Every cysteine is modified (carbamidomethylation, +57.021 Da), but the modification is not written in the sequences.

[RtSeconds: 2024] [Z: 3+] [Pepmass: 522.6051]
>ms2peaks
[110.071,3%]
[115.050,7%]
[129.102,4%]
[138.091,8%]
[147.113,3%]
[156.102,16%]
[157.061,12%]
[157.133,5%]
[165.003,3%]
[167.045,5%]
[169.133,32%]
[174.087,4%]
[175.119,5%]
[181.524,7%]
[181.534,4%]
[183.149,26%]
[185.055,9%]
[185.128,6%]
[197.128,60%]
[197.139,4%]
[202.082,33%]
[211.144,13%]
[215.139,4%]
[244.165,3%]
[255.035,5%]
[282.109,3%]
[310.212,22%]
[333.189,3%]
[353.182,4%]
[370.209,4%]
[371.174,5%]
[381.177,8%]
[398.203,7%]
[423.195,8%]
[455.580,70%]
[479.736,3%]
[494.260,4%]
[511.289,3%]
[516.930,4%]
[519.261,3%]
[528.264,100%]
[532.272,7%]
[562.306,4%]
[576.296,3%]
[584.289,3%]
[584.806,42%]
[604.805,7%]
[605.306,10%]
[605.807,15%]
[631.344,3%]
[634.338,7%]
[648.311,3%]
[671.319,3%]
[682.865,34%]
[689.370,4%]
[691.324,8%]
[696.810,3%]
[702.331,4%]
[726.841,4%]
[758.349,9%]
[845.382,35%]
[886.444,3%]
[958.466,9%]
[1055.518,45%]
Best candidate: SNPVIPISSSNHSAR
Assignment confidence: 99%
Error: -1.5 ppm
Cleavages seen: 11 of 14
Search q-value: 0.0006
Protein match: CCR4-NOT transcription complex subunit 4 (CNOT4, O95628)
Protein positions: 309-323
Organism: Homo sapiens
Order taken from the database: S1-N2, N11-H12, S13-A14
Ions assigned:
| m/z | ion |
|---|---|
| 528.264 | y(10)++ |
| 455.580 | y(13)+++ |
| 197.128 | int PV |
| 1055.518 | y(10) |
| 584.806 | y(11)++ |
| 845.382 | y(8) |
| 682.865 | y(13)++ |
| 202.082 | b(2) |
| 169.133 | int PV-CO |
| 183.149 | int IP-CO |
| 310.212 | int PVI |
| 211.144 | int IP |
| 185.055 | b(2)-NH3 |
| 958.466 | y(9) |
| 758.349 | y(7) |
| 381.177 | b(4)-NH3 |
| 423.195 | y(8)++ |
| 398.203 | b(4) |
| 634.338 | y(12)++ |
| 175.119 | y(1) |
| 174.087 | a(2) |
| 370.209 | a(4) |
| 494.260 | b(5)-NH3 |
| 516.930 | precursor-NH3+++ |
| 333.189 | y(3) |
| 479.736 | y(9)++ |
| 110.071 | imm(H) |
| 671.319 | y(6) |
| 282.109 | b(3)-NH3 |
| 576.296 | y(11)-NH3++ |
| 584.289 | y(5) |
| 511.289 | b(5) |
| 519.261 | y(10)-H2O++ |

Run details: Sample organism: Homo sapiens. Sample details: strain: K562; material: whole cells; treatment: in vivo crosslinking with DSBSO; dose: 2 mM DSBSO; extract: DBCO bead affinity enrichment of crosslinked peptides, size exclusion fractionation; fraction: SEC fraction 10. Proteolysis was carried out with trypsin. Spectra were acquired by HCD fragmentation; the instrument was Orbitrap Eclipse.